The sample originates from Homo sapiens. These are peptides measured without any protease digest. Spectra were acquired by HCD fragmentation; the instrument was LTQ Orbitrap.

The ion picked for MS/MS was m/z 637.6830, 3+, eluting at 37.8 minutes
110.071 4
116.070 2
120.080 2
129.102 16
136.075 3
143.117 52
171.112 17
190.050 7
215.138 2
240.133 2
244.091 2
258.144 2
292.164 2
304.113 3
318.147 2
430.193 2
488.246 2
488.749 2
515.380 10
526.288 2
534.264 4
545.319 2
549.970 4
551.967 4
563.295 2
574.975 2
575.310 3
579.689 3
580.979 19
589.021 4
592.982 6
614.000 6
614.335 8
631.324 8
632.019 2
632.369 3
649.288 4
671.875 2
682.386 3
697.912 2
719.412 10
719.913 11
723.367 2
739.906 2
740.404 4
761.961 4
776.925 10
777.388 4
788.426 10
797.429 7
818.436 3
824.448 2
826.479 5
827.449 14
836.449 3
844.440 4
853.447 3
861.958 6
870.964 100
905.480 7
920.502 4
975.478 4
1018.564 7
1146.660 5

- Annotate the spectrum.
  534.264 is y(4) | 649.288 is y(5) | 777.388 is y(6) | 905.480 is y(7) | 1018.564 is y(8) | 1146.660 is y(9) | 719.412 is y(11)^2 | 776.925 is y(12)^2 | 827.449 is y(13)^2 | 551.967 is y(13)^3 | 870.964 is y(14)^2 | 580.979 is y(14)^3 | 920.502 is y(15)^2 | 614.000 is y(15)^3 | 171.112 is b(2) | 258.144 is b(3) | 818.436 is y(13)-H2O^2 | 861.958 is y(14)-H2O^2 | 240.133 is b(3)-H2O | 143.117 is a(2) | 292.164 is YK internal | 304.113 is STD internal | 120.080 is imm F | 136.075 is imm Y | 614.335 is y(15)^3 M+1 | 719.913 is y(11)^2 M+1

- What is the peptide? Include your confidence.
  AVSTDYKKLKKDRPDF
Confidence in the match: 99%